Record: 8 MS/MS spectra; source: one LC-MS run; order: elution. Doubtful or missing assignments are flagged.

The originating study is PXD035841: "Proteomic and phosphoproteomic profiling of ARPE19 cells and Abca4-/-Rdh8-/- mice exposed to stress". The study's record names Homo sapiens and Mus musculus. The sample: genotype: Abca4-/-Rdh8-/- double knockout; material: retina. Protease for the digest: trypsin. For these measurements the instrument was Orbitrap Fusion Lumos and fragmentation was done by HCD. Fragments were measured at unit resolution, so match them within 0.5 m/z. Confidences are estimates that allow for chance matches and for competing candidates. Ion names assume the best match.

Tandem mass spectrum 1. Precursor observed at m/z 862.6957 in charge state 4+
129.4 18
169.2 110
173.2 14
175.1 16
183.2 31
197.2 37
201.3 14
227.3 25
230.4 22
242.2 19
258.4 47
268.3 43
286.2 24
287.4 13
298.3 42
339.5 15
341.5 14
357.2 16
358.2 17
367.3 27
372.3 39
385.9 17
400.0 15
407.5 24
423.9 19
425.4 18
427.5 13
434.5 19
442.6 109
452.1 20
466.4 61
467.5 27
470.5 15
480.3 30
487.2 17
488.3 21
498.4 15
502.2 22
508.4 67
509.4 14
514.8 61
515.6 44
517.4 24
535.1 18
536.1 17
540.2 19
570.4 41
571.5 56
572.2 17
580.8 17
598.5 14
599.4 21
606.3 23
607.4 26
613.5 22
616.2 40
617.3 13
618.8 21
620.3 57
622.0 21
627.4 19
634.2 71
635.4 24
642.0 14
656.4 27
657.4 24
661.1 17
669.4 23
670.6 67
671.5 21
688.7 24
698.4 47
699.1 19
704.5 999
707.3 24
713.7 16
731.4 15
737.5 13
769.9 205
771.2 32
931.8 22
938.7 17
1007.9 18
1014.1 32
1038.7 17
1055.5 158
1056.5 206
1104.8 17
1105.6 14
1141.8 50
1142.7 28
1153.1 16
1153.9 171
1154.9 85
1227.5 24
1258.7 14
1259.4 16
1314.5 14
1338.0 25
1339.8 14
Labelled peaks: 442.6 -> y4, 570.4 -> y5, 707.3 -> y13(2+), 1055.5 -> y19(2+), 704.5 -> y19(3+), 1153.9 -> y21(2+), 769.9 -> y21(3+), 258.4 -> b3, 931.8 -> b9, 1141.8 -> b11, 1338.0 -> b13, 183.2 -> b2-18, 230.4 -> a3, 1142.7 -> b11 M+1
Top hit: VTGTQFPEAPLPVPC(+57.02)NPNDVSHGYVTVKPGIR via the M+1 peak
Certainty: 65%
Could also be: VTGTQFPEAPLPVPC(+57.02)N(+0.98)PNDVSHGYVTVKPGIR, probability 10%; VTGTQFPEAPLPVPC(+57.02)NPN(+0.98)DVSHGYVTVKPGIR, probability 10%

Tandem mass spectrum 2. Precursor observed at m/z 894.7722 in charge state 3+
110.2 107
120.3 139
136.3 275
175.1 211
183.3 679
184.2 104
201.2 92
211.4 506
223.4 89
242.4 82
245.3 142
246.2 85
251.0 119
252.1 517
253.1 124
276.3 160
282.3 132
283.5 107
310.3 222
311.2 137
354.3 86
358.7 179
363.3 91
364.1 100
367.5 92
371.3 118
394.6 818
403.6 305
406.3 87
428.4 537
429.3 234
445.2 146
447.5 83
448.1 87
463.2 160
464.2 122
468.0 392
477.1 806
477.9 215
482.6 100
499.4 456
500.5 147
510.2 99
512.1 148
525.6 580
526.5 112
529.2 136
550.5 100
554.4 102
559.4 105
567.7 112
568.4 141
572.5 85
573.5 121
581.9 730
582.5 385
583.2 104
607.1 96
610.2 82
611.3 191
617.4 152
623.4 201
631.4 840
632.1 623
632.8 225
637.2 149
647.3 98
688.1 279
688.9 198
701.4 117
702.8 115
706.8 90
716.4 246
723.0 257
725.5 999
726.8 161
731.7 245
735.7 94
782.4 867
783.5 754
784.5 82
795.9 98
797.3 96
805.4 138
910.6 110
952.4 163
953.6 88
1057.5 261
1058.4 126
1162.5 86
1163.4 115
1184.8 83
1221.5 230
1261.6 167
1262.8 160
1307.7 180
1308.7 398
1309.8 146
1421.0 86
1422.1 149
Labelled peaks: 175.1 -> y1, 371.3 -> y3, 428.4 -> y4, 499.4 -> y5, 725.5 -> y7, 782.4 -> y8, 1221.5 -> y11, 1308.7 -> y12, 252.1 -> b2, 406.3 -> b4, 463.2 -> b5, 647.3 -> b7, 805.4 -> b9, 403.6 -> b9(2+), 952.4 -> b10, 477.1 -> b10(2+), 525.6 -> b11(2+), 1162.5 -> b12, 581.9 -> b12(2+), 1261.6 -> b13, 631.4 -> b13(2+), 688.1 -> b14(2+), 731.7 -> b15(2+), 445.2 -> b5-18, 716.4 -> b8-18, 110.2 -> imm. H, 120.3 -> imm. F, 500.5 -> y5 M+1, 1309.8 -> y12 M+1
Top hit: HNPGGPSSAM(+15.99)PLVLSYFQ(+0.98)GPEAGPVR
Certainty: 60%
Could also be: HNPGGPSSAM(+15.99)PLVLSYFQGPEAGPVR via the M+1 peak, probability 20%; something unlisted, probability 20%

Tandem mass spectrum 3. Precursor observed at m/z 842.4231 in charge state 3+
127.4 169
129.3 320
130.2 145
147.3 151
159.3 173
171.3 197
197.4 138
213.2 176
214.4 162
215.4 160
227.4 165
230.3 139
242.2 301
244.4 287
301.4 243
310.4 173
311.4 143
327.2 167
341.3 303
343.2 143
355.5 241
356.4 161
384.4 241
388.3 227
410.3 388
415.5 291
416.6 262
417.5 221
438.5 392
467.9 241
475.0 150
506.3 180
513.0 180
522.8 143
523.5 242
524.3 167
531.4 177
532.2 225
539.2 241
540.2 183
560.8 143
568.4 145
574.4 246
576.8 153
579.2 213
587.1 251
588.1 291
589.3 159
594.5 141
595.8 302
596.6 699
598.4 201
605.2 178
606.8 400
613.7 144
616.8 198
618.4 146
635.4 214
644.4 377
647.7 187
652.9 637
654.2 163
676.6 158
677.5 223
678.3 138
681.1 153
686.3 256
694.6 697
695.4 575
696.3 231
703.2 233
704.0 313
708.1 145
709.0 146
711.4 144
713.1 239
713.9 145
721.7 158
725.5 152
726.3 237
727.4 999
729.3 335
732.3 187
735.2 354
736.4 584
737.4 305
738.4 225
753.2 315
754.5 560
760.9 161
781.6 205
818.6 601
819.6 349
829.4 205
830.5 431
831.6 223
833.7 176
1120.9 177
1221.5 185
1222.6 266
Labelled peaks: 147.3 -> y1, 244.4 -> y2, 301.4 -> y3, 388.3 -> y4, 574.4 -> y5, 818.6 -> y7, 560.8 -> y11(2+), 1221.5 -> y12, 732.3 -> y14(2+), 754.5 -> b6, 475.0 -> b8(2+), 596.6 -> b10(2+), 652.9 -> b11(2+), 129.3 -> y1-18, 736.4 -> b6-18, 694.6 -> b12-18(2+), 159.3 -> imm. W, 737.4 -> b6-18 M+1, 819.6 -> y7 M+1
Top hit: Q(+0.98)LLHNFPPDQLTSSGAPFWSGPK
Certainty: 50%
Could also be: QLLHN(+0.98)FPPDQLTSSGAPFWSGPK, probability 30%; QLLHNFPPDQ(+0.98)LTSSGAPFWSGPK, probability 5%; QLLHNFPPDQLTSSGAPFWSGPK via the M+1 peak, probability 5%

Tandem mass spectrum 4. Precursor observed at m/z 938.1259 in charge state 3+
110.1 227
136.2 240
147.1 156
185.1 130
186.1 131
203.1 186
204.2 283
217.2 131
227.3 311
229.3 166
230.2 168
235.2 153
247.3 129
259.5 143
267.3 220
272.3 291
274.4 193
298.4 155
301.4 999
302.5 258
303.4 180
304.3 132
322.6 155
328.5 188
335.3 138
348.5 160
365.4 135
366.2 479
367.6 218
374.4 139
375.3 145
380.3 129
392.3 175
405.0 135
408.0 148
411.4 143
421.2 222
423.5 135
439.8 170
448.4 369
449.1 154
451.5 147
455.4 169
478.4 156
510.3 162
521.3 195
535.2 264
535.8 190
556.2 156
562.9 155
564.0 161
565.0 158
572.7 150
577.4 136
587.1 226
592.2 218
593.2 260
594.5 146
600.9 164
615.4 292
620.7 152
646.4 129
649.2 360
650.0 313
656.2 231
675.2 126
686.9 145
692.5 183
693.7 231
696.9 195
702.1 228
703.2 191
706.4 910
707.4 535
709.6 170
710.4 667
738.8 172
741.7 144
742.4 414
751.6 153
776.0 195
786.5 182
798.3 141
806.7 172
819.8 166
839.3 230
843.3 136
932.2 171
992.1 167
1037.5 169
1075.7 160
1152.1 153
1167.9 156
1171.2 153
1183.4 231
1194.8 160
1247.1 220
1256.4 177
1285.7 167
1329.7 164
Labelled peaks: 147.1 -> y1, 204.2 -> y2, 301.4 -> y3, 448.4 -> y4, 710.4 -> y6, 839.3 -> y7, 1037.5 -> y9, 1329.7 -> y11, 229.3 -> b2, 366.2 -> b3, 706.4 -> b6, 649.2 -> b11(2+), 1256.4 -> b21(2+), 110.1 -> imm. H, 136.2 -> imm. Y, 707.4 -> b6 M+1
Top hit: VEHINLHPELDGQEYVVEFDFPGK via the M+1 peak
Certainty: 65%
Could also be: VEHINLHPELDGQ(+0.98)EYVVEFDFPGK, probability 20%; something unlisted, probability 15%

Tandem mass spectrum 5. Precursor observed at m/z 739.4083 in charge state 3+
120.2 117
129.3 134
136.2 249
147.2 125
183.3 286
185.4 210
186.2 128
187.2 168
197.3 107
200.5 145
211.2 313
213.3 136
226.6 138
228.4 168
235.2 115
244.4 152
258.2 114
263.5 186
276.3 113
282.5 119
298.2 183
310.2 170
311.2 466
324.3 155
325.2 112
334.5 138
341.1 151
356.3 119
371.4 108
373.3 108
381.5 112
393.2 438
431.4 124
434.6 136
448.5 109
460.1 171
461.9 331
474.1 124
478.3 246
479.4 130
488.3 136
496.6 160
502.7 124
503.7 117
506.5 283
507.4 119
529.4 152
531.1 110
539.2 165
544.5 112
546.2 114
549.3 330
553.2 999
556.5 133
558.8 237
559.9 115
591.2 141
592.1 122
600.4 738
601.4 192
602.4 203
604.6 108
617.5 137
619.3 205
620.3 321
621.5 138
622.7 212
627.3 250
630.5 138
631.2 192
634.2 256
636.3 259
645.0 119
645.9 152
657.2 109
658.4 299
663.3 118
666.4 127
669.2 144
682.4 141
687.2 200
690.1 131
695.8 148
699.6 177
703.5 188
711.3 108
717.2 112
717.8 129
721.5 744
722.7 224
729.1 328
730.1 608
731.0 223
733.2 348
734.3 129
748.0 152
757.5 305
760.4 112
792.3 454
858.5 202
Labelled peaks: 600.4 -> y5, 556.5 -> y10(2+), 549.3 -> b6, 620.3 -> b7, 553.2 -> b11(2+), 601.4 -> y5 M+1, 621.5 -> b7 M+1
Top hit: HAAGVLAQEDLVGLLEPINTR
Certainty: 55%
Could also be: something unlisted, probability 45%

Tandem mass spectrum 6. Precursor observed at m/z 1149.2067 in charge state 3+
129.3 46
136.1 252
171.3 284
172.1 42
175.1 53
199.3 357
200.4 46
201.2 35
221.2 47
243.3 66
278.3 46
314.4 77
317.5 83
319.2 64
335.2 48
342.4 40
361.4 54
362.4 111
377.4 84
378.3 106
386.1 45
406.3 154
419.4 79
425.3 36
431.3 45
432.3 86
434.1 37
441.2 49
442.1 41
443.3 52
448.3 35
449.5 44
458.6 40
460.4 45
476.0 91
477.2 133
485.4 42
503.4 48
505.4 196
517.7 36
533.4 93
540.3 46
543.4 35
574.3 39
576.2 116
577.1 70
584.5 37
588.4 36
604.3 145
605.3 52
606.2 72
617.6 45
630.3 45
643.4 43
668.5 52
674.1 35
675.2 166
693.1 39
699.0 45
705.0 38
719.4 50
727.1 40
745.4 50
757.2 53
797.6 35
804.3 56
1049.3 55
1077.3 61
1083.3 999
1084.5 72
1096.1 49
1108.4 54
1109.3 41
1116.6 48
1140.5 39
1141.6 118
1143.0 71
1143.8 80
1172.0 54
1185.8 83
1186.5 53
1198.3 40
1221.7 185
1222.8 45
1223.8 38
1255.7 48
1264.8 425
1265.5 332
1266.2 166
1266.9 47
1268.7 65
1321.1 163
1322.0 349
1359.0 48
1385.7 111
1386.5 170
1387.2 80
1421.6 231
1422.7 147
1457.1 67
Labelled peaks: 175.1 -> y1, 377.4 -> y3, 540.3 -> y4, 668.5 -> y5, 797.6 -> y6, 1141.6 -> y20(2+), 1221.7 -> y21(2+), 1264.8 -> y22(2+), 1322.0 -> y23(2+), 1386.5 -> y24(2+), 1421.6 -> y25(2+), 1083.3 -> y30(3+), 199.3 -> b2, 362.4 -> b3, 419.4 -> b4, 533.4 -> b6, 604.3 -> b7, 804.3 -> b9, 171.3 -> a2, 675.2 -> b8 or b14(2+), 136.1 -> imm. Y, 605.3 -> b7 M+1
Top hit: VVYGGGAAEISC(+57.02)ALAVSQ(+0.98)EADKC(+57.02)PTLEQYAMR
Certainty: 80%
Could also be: something unlisted, probability 20%

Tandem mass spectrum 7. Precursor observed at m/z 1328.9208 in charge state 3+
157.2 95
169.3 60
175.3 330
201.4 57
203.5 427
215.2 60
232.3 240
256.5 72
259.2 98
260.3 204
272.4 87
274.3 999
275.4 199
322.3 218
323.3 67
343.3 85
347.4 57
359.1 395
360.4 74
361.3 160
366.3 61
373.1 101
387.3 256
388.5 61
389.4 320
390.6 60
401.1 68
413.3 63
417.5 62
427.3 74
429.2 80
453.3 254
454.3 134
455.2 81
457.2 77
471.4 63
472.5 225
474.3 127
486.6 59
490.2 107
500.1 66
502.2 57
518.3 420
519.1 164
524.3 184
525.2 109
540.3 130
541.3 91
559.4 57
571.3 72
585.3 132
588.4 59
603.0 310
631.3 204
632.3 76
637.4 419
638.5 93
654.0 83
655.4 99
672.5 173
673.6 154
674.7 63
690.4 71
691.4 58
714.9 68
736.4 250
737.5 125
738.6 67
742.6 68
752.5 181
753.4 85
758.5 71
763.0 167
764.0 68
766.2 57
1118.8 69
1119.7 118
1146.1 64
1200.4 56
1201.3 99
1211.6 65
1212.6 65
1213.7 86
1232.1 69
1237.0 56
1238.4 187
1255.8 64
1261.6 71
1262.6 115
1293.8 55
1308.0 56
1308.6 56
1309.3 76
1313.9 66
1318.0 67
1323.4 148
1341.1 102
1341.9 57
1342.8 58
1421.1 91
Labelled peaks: 175.3 -> y1, 322.3 -> y2, 453.3 -> y3, 524.3 -> y4, 637.4 -> y5, 752.5 -> y6, 1212.6 -> y10, 714.9 -> y12(2+), 1341.1 -> y25(2+), 1421.1 -> y26(2+), 1238.4 -> y34(3+), 274.3 -> b3, 387.3 -> b4, 474.3 -> b5, 690.4 -> b7, 157.2 -> y1-18, 585.3 -> b6-18, 388.5 -> b4 M+1, 638.5 -> y5 M+1, 753.4 -> y6 M+1
Top hit: MAAISESNINLC(+57.02)GSHC(+57.02)GVSIGEDGPSQ(+0.98)M(+15.99)ALEDLAMFR
Certainty: 80%
Could also be: MAAISESNIN(+0.98)LC(+57.02)GSHC(+57.02)GVSIGEDGPSQM(+15.99)ALEDLAMFR, probability 5%; something unlisted, probability 15%

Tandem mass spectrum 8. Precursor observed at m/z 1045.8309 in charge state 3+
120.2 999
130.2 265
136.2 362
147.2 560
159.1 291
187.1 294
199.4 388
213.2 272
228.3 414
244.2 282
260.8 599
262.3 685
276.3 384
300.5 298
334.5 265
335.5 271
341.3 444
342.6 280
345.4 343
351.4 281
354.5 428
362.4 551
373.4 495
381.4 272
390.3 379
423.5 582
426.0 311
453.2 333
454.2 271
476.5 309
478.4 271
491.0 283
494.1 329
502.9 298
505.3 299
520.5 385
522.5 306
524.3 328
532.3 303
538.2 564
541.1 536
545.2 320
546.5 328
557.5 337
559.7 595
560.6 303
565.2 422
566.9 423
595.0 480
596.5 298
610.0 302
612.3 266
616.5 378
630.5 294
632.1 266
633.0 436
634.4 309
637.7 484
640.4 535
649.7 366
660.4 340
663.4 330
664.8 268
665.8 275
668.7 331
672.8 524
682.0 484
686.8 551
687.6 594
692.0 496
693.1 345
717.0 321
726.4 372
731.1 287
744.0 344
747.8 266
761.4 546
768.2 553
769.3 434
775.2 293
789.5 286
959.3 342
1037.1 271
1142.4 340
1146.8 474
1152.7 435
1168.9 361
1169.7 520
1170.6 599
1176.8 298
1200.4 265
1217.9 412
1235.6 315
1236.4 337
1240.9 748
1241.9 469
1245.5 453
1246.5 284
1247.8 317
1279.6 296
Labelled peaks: 147.2 -> y1, 423.5 -> y3, 538.2 -> y4, 334.5 -> y5(2+), 1169.7 -> y10, 1240.9 -> y11, 520.5 -> b4, 1245.5 -> b10, 687.6 -> b11(2+), 130.2 -> y1-17, 789.5 -> b13(2+) or a6, 120.2 -> imm. F, 136.2 -> imm. Y, 1241.9 -> y11 M+1, 1246.5 -> b10 M+1
Top hit: LYDQC(+57.02)HDTLVQFGGFLASNLSTEDYIK via the M+1 peak
Certainty: 40%
Could also be: something unlisted, probability 60%